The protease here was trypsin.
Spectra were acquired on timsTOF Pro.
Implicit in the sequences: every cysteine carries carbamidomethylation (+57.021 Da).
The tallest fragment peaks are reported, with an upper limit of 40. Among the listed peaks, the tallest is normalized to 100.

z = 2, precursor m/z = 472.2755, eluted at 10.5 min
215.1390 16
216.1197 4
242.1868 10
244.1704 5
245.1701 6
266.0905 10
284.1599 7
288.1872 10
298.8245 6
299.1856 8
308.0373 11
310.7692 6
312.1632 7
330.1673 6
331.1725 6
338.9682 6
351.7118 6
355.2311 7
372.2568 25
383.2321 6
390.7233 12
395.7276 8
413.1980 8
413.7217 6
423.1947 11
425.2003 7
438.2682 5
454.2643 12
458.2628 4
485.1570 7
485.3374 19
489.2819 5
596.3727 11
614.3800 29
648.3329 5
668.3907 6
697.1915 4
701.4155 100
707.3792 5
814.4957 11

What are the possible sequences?
ELSELKPK
P(correct): 99%

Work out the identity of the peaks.
215.1390 (a2), 244.1704 (y2), 299.1856 (y5-NH3++), 330.1673 (b3), 355.2311 (y3-NH3), 372.2568 (y3), 485.3374 (y4), 596.3727 (y5-H2O), 614.3800 (y5), 701.4155 (y6), 814.4957 (y7)